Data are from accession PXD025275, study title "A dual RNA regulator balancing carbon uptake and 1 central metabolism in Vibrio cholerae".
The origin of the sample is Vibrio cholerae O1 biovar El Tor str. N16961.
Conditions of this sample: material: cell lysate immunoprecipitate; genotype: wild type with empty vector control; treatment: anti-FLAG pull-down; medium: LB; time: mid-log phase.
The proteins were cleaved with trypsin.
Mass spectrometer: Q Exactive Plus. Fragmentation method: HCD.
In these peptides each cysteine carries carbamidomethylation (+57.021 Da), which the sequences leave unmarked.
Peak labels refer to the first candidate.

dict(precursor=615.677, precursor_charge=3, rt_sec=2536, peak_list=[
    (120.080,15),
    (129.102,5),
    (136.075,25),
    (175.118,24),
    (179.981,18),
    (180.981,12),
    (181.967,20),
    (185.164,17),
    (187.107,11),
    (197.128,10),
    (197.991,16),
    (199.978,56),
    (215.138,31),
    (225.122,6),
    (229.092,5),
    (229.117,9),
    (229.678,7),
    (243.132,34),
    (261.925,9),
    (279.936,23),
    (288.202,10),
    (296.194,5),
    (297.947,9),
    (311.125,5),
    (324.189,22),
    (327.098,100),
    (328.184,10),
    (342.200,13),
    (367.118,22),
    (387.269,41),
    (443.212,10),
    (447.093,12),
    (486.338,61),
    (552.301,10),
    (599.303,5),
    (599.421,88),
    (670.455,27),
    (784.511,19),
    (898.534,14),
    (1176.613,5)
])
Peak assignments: y1 +R at 175.118 | y2 +I at 288.202 | y3 +V at 387.269 | y4 +V at 486.338 | y5 +L at 599.421 | y6 +A at 670.455 | y8 +NN at 898.534 | b2 +EL at 243.132 | b3 +V at 342.200 | b2-H2O at 225.122 | b3-H2O at 324.189 | b5-H2O at 552.301 | a2 at 215.138 | internal-NN at 229.092 | internal-LD at 229.117 | internal-VLD at 328.184 | internal-LDVD at 443.212 | immonium Y at 136.075
Likeliest peptide: ELVLDVDYNNALVVIR - confident
PTMs: none; Backbone bonds with an ion: 9 of 15; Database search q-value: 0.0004; Organism: Vibrio cholerae; Precursor neutral mass: 1844.009 Da